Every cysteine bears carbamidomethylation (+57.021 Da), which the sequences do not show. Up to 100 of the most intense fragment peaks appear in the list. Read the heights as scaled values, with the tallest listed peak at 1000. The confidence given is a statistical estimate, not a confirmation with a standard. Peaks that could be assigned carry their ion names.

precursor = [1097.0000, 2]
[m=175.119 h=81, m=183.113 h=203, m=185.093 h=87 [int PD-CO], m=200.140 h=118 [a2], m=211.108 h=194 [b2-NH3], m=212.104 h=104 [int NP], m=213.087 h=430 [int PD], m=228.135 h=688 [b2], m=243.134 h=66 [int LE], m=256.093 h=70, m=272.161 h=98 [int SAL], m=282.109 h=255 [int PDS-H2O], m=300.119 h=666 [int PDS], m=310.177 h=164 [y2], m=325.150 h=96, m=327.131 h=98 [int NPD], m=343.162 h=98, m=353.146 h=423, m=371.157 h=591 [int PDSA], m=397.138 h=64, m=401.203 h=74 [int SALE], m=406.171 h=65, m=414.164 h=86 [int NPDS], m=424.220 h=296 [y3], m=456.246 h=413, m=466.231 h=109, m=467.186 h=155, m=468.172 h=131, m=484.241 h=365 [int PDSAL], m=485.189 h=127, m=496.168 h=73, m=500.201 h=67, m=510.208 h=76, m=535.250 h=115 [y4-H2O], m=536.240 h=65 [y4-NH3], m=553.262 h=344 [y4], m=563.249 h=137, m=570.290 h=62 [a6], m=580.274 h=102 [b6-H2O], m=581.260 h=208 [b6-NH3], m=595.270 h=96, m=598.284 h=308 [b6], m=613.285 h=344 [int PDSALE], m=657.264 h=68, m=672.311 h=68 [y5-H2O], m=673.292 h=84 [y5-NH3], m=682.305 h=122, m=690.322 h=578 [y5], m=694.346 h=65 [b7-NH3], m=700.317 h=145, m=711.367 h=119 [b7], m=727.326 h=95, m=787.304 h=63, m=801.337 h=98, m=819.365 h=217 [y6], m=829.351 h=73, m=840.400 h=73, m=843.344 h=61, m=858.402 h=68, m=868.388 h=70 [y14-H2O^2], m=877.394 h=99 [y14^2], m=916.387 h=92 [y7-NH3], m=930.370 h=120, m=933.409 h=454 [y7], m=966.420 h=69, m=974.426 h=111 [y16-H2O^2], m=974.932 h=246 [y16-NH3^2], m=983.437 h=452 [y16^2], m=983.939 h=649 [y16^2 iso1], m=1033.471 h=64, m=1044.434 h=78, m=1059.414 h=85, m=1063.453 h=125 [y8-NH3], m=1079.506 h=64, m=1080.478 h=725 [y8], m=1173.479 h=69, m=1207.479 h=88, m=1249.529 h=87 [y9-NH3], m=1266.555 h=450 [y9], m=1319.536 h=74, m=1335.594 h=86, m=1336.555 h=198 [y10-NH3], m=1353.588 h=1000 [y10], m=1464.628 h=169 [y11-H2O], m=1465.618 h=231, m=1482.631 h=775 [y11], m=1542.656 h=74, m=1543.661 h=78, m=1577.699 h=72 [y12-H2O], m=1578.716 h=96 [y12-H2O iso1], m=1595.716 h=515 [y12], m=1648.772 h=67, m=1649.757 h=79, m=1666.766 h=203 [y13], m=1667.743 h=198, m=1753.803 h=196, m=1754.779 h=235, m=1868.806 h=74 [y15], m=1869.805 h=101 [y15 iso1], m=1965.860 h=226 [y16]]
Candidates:
1. INPDSALESWFNEHENYK (almost certain)
Mods: none
Formula: C98H137N25O33
Precursor error: +2.0 ppm
Backbone bonds with an ion: 15 of 17
Protein: SCP-related protein (733073, Q152R4)
Order not fixed by the main ion series: I1-N2, Y17-K18

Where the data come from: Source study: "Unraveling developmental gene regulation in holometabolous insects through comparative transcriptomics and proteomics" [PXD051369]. Material from Bombyx mori was analysed. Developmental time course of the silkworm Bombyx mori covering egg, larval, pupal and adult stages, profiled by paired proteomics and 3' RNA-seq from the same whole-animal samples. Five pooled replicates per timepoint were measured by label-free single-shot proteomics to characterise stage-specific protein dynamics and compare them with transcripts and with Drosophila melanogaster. Sample details: material: whole animal; time: egg, freshly laid (white); stage: egg. Proteins were proteolysed with trypsin. Mass spectrometer Orbitrap Exploris 480, fragmentation HCD.